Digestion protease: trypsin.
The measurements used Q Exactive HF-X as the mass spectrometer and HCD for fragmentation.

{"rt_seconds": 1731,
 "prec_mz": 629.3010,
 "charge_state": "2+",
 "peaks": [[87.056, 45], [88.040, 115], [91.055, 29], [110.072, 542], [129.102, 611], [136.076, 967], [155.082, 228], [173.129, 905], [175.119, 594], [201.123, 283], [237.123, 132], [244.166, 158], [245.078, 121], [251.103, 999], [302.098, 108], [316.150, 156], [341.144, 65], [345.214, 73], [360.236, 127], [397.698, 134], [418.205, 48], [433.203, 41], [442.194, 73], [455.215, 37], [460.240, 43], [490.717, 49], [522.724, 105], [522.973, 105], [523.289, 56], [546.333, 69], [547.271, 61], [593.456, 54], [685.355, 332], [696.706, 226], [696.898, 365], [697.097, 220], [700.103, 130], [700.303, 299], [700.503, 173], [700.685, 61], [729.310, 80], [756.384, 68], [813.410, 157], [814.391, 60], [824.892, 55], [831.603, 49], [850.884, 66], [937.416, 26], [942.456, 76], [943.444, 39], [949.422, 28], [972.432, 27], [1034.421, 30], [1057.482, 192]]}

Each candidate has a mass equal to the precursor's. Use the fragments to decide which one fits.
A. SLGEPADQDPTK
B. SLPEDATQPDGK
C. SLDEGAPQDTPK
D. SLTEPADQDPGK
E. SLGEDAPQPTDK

The answer is SLDEGAPQDTPK, option C. Count of matched b and y ions: 4 for A, 2 for B, 10 for C, 2 for D and 5 for E.

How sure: 99%
Peak labels: D immonium = 88.040, y1-H2O = 129.102, a2 = 173.129, b2 = 201.123, y2 = 244.166, int. DEG = 302.098, b3 = 316.150, int. PQD = 341.144, y3 = 345.214, int. PQDT = 442.194, y4 = 460.240, y6 = 685.355, y7 = 756.384, y8 = 813.410, y9 = 942.456, y10 = 1057.482